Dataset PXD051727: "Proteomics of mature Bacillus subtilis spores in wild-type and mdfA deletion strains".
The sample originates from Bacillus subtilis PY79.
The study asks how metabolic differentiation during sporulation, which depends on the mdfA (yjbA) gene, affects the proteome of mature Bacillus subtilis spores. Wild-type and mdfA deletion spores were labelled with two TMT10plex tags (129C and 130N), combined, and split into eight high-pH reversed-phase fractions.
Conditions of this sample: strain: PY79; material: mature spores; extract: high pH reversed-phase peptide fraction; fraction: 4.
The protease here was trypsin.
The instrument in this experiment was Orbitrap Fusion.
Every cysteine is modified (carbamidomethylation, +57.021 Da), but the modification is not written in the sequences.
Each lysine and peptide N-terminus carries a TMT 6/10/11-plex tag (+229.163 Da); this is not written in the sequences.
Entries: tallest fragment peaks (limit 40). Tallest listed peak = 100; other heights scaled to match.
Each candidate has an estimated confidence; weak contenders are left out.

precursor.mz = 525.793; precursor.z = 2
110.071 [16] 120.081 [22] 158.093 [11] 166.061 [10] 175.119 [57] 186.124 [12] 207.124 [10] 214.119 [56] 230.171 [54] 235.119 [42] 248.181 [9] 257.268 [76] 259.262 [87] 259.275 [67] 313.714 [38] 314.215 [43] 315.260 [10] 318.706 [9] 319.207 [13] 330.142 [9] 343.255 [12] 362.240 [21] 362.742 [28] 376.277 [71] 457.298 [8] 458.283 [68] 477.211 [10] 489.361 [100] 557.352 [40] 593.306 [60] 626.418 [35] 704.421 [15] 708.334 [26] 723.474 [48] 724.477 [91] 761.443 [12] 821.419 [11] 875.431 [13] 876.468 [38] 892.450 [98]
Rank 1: IDVFGDR - 0.99
Chemical formula: C44[13C]4H76N11[15N]O14
Theoretical neutral mass: 1049.5708 Da
Backbone bonds with an ion: 6 of 6
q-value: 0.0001
Protein match: RNA 2',3'-cyclic phosphodiesterase (ytlP, O34570)
Taxon: Bacillus subtilis
Observed mass: 1049.571 Da
Order not shown by the fragments: none
Peak labels:
120.081,immonium F
158.093,y1-NH3
175.119,y1
230.171,intact tag
315.260,a1
330.142,y3-NH3
343.255,b1
458.283,b2
477.211,y4-NH3
557.352,b3
593.306,y5
704.421,b4
708.334,y6
761.443,b5
876.468,b6